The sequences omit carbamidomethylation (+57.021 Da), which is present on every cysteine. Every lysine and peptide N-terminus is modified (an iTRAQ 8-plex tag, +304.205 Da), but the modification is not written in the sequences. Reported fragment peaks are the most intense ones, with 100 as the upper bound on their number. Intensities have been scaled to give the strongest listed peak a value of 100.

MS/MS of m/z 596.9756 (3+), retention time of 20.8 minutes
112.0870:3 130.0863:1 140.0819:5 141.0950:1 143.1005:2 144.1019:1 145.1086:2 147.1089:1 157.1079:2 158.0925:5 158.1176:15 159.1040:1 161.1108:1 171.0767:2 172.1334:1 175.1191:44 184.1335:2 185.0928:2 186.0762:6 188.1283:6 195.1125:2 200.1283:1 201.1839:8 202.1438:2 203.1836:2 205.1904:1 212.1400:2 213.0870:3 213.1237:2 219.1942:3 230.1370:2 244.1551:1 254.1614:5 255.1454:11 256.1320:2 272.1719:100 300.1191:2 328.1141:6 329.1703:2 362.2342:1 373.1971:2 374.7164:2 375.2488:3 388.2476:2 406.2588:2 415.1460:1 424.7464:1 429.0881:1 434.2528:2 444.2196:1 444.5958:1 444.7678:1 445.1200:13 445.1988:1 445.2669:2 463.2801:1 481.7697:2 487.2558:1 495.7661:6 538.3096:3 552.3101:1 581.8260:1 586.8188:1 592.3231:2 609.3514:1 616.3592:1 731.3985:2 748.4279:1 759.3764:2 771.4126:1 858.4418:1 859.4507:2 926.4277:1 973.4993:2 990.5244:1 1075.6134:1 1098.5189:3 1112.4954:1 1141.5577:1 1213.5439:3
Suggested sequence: TGERQNLSPDDPR
Probability correct: 0.99
Modified residues: only the fixed ones
Molecular formula: C66[13C]7H121N24[15N]O27
Precursor error: -1.1 ppm
Explained intensity: 62%
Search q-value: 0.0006
Order taken from the database: Q5-N6, S8-D11
Identified fragments:
112.0870 R-17 immonium
157.1079 y1-18
158.0925 y1-17
175.1191 y1
185.0928 internal SP
213.0870 internal PD
254.1614 y2-18
255.1454 y2-17
272.1719 y2
300.1191 internal SPD
328.1141 internal PDD
374.7164 b4^2+
406.2588 b1
415.1460 internal SPDD
445.2669 b2-18
463.2801 b2
487.2558 b6-17^2+
495.7661 b6^2+
552.3101 b7^2+
586.8188 b8-18^2+
592.3231 b3
731.3985 b4-17
748.4279 b4
759.3764 b11^2+
859.4507 b5-17
973.4993 b6-17
990.5244 b6

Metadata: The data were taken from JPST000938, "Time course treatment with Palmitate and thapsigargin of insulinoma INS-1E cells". Taxonomy: Rattus rattus. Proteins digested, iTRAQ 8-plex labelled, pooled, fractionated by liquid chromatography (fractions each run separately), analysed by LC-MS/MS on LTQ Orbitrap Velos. Recorded for this sample: material: INS-1E insulinoma cells; strain: INS-1E. Proteins were cut into peptides with trypsin. Mass spectrometer: LTQ Orbitrap Velos. Fragmentation method: HCD.